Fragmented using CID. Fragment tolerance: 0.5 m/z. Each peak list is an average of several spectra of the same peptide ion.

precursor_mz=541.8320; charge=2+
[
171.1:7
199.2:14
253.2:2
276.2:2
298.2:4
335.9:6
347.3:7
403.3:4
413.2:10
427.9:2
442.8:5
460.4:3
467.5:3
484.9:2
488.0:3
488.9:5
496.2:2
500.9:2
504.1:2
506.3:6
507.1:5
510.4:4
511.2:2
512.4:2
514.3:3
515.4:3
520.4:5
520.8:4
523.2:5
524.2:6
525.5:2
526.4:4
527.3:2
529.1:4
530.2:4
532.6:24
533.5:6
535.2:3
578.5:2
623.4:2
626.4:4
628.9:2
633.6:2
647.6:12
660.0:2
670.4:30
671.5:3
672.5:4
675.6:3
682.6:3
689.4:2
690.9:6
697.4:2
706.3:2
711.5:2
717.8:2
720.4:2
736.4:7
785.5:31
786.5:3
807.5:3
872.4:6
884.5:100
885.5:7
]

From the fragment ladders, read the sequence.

The precursor at m/z 541.8320 with charge 2+ has a neutral mass of 1081.649 Da.

y ions read from the C-terminal end; the starting point is water plus a proton (19.018):
y2 276.2: +257.2 = possibly A + W, or E + K/Q, or R + T
y3 347.3: +71.1 = A
y4 460.4: +113.1 = L/I
y6 670.4: +210.0 = possibly L/I + P
y7 785.5: +115.1 = D
y8 884.5: +99.0 = V
From the final y ion to the full peptide (MH+): 198.2 = possibly P + T, or V + V

b ions read from the N-terminal end; the starting point is a proton (1.007):
b2 199.2: +198.2 = possibly P + T, or V + V
b3 298.2: +99.0 = V
b4 413.2: +115.0 = D
b5 510.4: +97.2 = P
b6 623.4: +113.0 = L/I
b7 736.4: +113.0 = L/I
b8 807.5: +71.1 = A
From the final b ion to the whole peptide (MH+ minus water): 257.1 = possibly A + W, or E + K/Q, or R + T

Sequence with mass gaps: (198.2 Da)VDPLLA(257.2 Da). L is written for L/I.

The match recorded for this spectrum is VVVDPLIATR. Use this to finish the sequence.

VV accounts for the 198.2 gap (calc. 198.137).
TR accounts for the 257.2 gap (calc. 257.149).
Total: 1081.650 Da calculated, 1081.649 Da from the precursor.

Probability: 0.99
Fragment assignments: y8 884.5 | y7 785.5 | y6 670.4 | prec-H2O++ 532.6 | b2 199.2 | b4 413.2 | y3 347.3 | a2 171.1 | b7 736.4 | y8 13C 885.5 | b3 298.2 | b5 510.4 | b8 807.5 | y4 460.4 | y7 13C 786.5 | y6 13C 671.5 | y2 276.2 | b6 623.4